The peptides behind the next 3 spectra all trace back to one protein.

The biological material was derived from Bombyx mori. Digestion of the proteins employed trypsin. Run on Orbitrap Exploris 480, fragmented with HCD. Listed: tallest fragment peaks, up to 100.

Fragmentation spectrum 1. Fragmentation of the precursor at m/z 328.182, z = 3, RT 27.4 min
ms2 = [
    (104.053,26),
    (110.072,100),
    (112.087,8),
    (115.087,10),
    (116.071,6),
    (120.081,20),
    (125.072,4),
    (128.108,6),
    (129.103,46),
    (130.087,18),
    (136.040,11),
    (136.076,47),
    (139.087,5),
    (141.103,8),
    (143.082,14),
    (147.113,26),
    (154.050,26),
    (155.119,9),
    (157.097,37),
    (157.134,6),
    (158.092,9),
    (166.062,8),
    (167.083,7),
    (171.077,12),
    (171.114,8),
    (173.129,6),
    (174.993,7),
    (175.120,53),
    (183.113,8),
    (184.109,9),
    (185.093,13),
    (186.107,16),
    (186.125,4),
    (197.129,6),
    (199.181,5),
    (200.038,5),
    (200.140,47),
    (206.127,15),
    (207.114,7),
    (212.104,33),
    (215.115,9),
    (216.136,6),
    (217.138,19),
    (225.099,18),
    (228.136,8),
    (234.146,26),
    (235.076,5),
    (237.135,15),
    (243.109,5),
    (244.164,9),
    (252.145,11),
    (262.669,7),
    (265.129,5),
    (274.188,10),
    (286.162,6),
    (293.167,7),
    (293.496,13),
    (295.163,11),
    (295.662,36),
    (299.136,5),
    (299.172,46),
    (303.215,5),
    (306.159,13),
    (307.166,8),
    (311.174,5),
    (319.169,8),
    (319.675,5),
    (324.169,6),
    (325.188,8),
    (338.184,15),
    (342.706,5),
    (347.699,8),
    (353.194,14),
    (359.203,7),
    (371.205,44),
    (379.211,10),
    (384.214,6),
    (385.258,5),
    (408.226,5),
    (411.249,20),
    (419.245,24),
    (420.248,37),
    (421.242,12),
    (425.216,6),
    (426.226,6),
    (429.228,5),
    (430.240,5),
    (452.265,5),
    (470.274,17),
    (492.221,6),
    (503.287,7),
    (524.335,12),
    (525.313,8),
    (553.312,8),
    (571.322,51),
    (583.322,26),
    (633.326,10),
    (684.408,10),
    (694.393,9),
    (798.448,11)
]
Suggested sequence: SPNITVHSK
Match probability: 0.99
Marked peaks: {"147.11": "y1", "234.15": "y2", "371.21": "y3", "186.11": "y3^2+", "470.27": "y4", "571.32": "y5", "286.16": "y5^2+", "684.41": "y6", "342.71": "y6^2+", "798.45": "y7", "299.17": "y8^3+", "185.09": "b2", "299.14": "b3", "129.10": "y1-H2O", "130.09": "y1-NH3", "216.14": "y2-H2O", "353.19": "y3-H2O", "452.27": "y4-H2O", "553.31": "y5-H2O", "167.08": "b2-H2O", "157.10": "a2", "306.16": "internal-VHS-H2O", "324.17": "internal-VHS", "325.19": "internal-PNI", "338.18": "internal-TVH", "425.22": "internal-TVHS", "110.07": "imm H"}

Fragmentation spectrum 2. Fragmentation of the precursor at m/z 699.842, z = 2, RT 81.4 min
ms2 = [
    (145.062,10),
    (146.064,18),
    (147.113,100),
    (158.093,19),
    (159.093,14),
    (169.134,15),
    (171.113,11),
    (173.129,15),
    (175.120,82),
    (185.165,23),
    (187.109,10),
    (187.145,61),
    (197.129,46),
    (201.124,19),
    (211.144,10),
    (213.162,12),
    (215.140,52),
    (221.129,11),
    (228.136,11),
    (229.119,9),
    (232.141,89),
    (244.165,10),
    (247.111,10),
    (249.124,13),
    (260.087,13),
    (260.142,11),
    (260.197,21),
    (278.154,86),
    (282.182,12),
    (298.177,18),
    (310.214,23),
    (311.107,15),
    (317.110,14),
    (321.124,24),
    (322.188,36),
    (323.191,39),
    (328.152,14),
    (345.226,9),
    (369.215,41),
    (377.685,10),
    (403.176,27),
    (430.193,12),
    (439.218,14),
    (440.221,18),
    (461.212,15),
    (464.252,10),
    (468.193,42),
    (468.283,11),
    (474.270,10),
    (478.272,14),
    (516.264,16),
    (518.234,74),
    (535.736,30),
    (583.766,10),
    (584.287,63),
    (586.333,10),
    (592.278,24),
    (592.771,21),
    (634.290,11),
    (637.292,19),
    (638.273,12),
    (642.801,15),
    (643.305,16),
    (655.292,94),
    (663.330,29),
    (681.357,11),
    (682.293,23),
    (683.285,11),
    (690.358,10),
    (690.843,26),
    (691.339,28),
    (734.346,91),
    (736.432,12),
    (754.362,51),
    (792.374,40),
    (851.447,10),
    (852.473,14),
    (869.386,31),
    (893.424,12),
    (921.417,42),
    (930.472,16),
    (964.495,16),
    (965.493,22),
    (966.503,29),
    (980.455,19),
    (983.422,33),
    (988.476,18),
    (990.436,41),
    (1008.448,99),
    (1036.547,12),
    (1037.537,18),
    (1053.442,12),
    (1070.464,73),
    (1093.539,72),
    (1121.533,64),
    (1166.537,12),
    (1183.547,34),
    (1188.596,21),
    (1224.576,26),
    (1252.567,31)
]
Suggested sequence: RMDIFEESIMK
Match probability: 0.99
Marked peaks: {"147.11": "y1", "278.15": "y2", "478.27": "y4", "403.18": "b3", "516.26": "b4", "663.33": "b5", "792.37": "b6", "921.42": "b7", "461.21": "b7^2+", "1008.45": "b8", "1121.53": "b9", "1252.57": "b10", "260.14": "y2-H2O", "1224.58": "y10-H2O", "990.44": "b8-H2O", "893.42": "a7", "980.46": "a8", "1093.54": "a9", "690.84": "parent-H2O^2+", "691.34": "parent-H2O^2+ isotope"}

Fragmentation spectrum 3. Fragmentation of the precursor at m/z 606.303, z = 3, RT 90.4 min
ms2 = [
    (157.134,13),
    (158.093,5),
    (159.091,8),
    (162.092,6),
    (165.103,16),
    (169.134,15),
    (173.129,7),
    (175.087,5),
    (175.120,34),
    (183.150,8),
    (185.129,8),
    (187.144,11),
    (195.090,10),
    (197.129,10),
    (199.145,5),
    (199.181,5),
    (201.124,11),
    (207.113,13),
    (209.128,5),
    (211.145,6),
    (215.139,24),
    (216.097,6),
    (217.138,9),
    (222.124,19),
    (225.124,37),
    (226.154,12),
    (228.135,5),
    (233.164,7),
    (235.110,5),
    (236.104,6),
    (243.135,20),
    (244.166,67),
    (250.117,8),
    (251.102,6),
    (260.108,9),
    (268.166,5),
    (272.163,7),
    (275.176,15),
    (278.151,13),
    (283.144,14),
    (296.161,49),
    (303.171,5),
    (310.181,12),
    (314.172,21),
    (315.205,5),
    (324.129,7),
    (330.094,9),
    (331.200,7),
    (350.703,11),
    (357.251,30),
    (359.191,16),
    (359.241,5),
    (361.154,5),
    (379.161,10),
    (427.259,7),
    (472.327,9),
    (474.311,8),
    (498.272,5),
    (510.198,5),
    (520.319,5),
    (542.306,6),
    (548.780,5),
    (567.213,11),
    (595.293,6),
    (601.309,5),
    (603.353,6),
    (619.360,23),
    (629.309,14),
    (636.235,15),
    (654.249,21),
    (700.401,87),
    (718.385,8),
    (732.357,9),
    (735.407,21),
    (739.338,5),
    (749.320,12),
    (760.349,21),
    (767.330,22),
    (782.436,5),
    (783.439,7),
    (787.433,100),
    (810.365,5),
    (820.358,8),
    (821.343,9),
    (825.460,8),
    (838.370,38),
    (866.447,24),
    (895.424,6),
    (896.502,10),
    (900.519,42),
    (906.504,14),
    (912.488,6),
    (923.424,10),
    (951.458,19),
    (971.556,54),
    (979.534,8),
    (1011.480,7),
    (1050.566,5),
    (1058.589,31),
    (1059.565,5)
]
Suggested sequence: GHENESLALMQSYLPK
Match probability: 0.99
Marked peaks: {"244.17": "y2", "357.25": "y3", "520.32": "y4", "735.41": "y6", "866.45": "y7", "979.53": "y8", "1050.57": "y9", "195.09": "b2", "324.13": "b3", "567.21": "b5", "654.25": "b6", "767.33": "b7", "838.37": "b8", "951.46": "b9", "226.15": "y2-H2O", "718.39": "y6-NH3", "636.24": "b6-H2O", "749.32": "b7-H2O", "820.36": "b8-H2O", "821.34": "b8-NH3", "739.34": "a7", "272.16": "internal-SLA", "361.15": "internal-QSY-H2O", "379.16": "internal-QSY", "510.20": "internal-HENE"}

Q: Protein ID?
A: 26S proteasome non-ATPase regulatory subunit 1 (A0A8R2AM35).

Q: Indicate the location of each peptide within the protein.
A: RMDIFEESIMK (158-168), GHENESLALMQSYLPK (418-433), SPNITVHSK (879-887).

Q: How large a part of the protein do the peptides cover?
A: 36 of 995 residues covered (4%).